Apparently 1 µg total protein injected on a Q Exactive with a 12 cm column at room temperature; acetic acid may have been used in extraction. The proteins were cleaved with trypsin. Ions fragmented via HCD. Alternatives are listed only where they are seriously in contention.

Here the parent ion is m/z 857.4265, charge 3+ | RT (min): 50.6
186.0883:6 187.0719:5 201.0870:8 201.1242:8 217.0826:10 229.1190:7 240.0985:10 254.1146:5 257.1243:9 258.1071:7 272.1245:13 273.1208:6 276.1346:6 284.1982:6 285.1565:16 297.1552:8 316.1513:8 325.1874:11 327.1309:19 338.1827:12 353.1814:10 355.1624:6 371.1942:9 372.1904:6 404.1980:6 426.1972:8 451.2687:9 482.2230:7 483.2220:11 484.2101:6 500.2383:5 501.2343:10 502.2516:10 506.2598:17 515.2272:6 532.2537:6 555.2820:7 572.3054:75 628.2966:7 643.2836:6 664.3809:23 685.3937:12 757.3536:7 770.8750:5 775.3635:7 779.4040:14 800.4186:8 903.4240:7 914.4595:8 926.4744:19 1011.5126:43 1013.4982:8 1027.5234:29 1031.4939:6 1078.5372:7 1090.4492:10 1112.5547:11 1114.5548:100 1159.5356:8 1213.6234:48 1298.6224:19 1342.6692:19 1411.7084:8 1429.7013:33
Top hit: EAAVEQFQQQIGETPNDLPAQEK [fairly confident, 90%]
Calculated monoisotopic mass: 2569.2296 Da; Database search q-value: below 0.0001
Assignments:
201.0870 → b2
254.1146 → b3-H2O
272.1245 → b3
297.1552 → internal PAQ
327.1309 → internal PND
353.1814 → b4-H2O
371.1942 → b4
426.1972 → internal PAQE
482.2230 → b5-H2O
500.2383 → b5
506.2598 → y9^2+
532.2537 → internal QFQQ
555.2820 → y5-NH3
572.3054 → y5
628.2966 → b6
685.3937 → y6
757.3536 → b7-H2O
775.3635 → b7
800.4186 → y7
903.4240 → b8
914.4595 → y8
1011.5126 → y9
1031.4939 → b9
1112.5547 → y10
1159.5356 → b10
1298.6224 → y12
1411.7084 → y13
Probable co-eluting peptide: VGQSEVSTFDNVIYR/2 at m/z 857.43, with b3 285.1565, y2 338.1827, b4 372.1904, y3 451.2687, b5 501.2343, y5 664.3809, y6 779.4040, y7 926.4744, y8 1027.5234, y9 1114.5548, y10 1213.6234, y11 1342.6692, y12 1429.7013